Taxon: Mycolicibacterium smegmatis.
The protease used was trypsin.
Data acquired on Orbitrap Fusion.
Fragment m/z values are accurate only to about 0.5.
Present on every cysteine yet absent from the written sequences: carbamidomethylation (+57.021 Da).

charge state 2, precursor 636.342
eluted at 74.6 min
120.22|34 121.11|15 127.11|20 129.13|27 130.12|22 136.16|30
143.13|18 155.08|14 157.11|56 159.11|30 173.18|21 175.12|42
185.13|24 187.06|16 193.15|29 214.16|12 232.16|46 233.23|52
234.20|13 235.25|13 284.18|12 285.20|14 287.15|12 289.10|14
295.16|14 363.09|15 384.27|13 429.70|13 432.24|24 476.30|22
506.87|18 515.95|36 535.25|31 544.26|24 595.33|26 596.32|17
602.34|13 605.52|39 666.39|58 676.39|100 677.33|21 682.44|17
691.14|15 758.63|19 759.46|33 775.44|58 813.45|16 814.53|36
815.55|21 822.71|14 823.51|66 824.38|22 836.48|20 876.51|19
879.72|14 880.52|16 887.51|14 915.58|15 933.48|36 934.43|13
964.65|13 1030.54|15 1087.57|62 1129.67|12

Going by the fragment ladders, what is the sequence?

From precursor m/z 636.342 and charge 2+, the neutral mass comes to 1270.669 Da.

y ladder from the C-terminus, baseline water + proton = 19.018:
y1 175.12: +156.10 = R
y2 232.16: +57.04 = G
y3 363.09: +130.93 = M
y4 476.30: +113.21 = L/I
y5 605.52: +129.22 = E
y6 676.39: +70.87 = A
y7 775.44: +99.05 = V
y8 876.51: +101.07 = T
y9 933.48: +56.97 = G
y10 1030.54: +97.06 = P
y11 1087.57: +57.03 = G
Remainder from the last y ion to MH+: 184.11 = a gap that fits A + L/I, or P + S (order open)

These steps get as far as [184.11]GPGTVAELMGR, leaving the gaps open. I and L are not distinguished.

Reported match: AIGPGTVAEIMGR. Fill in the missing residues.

- AI: calculated 184.121, observed 184.11
Its calculated mass is 1270.670 Da, and the precursor gives 1270.669.

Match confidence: very high, 99%
Interpreted peaks: 175.12 (y1); 232.16 (y2); 363.09 (y3); 476.30 (y4); 605.52 (y5); 676.39 (y6); 775.44 (y7); 876.51 (y8); 933.48 (y9); 1030.54 (y10); 515.95 (y10²⁺); 1087.57 (y11); 544.26 (y11²⁺); 185.13 (b2); 157.11 (a2); 214.16 (a3 or y2-H2O); 677.33 (y6+i); 934.43 (y9+i)